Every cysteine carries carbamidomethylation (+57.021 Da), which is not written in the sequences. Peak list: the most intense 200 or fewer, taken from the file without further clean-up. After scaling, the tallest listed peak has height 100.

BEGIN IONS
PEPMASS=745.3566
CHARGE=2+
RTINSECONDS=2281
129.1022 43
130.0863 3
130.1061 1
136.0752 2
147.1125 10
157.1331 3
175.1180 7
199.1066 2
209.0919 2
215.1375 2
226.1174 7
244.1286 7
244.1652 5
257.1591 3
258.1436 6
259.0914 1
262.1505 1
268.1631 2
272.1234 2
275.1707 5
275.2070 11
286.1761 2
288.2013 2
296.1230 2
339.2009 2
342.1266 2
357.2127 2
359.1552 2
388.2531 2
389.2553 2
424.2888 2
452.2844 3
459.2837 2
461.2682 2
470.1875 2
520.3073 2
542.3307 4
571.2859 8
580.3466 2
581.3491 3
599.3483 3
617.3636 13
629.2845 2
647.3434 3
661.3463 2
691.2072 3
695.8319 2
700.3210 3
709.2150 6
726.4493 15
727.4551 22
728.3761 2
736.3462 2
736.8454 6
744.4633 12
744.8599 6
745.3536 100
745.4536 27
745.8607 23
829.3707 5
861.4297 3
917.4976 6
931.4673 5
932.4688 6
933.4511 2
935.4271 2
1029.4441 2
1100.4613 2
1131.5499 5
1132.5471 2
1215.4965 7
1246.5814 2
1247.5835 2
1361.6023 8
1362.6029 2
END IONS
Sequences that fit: {"KDDAQAAEAEAN(+0.98)KK": "near certain"}
Monoisotopic mass: 1488.7056 Da | Mass error: -4.7 ppm | Bonds covered: 11 of 13 | Residues the ladder does not order: A4-Q5, A9-E10
Fragment matches: 129.10 y1-H2O, 130.09 y1-NH3, 130.11 y1-H2O isotope, 147.11 y1, 226.12 b2-H2O, 244.13 b2, 272.12 internal AAE, 275.21 y2, 342.13 b3-NH3, 359.16 b3, 461.27 y4, 629.28 b6, 661.35 y6, 700.32 b7, 736.35 prec-H2O^2, 736.85 prec-NH3^2, 745.35 prec^2, 745.86 prec^2 isotope, 829.37 b8, 861.43 y8, 932.47 y9, 1029.44 b10, 1100.46 b11, 1131.55 y11, 1132.55 y11 isotope, 1215.50 b12, 1246.58 y12, 1247.58 y12 isotope, 1361.60 y13, 1362.60 y13 isotope

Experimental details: Organisms in this study: Macaca mulatta and Rattus norvegicus. Recorded for this sample: material: dorsolateral prefrontal cortex; time: 15.5 years of age; age group: young; extract: heat-stable fraction, total lysate (unenriched). Peptides were generated by digestion with trypsin. The measurements were made on Q Exactive.